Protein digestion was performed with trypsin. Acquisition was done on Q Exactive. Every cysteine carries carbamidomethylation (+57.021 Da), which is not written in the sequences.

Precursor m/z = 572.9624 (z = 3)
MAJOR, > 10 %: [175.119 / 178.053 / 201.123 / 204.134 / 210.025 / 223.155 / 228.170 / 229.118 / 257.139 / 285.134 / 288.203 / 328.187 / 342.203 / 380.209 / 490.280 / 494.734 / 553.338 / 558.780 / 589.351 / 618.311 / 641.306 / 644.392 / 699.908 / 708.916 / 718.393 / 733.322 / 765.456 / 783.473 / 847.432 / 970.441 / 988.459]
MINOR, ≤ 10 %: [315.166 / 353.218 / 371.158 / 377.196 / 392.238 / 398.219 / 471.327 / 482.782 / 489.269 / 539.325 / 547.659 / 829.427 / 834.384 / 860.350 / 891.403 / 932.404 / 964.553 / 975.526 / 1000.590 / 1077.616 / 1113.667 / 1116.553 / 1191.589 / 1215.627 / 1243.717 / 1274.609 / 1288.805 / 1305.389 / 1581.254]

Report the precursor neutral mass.
The neutral mass is 1715.865 Da, from (m/z − 1.00728) × 3.

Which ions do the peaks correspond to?
ion	m/z
y1+	175.12
y3+	377.20
y4+	490.28
y5+	589.35
y6+	718.39
y7+	847.43
y8+	975.53
b2+	285.13
b3+	398.22
b5+	641.31
y7-H2O+	829.43
b3-H2O+	380.21
a2+	257.14
int. EVL	342.20

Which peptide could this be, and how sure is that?
HFLQDTKEEVLMAR
Assignment confidence: high

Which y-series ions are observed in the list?
y1, y3, y4, y5, y6, y7 and y8.

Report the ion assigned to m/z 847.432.
That peak, m/z 847.432, is y7+: the last 7 residues (EEVLMAR), charge 1+.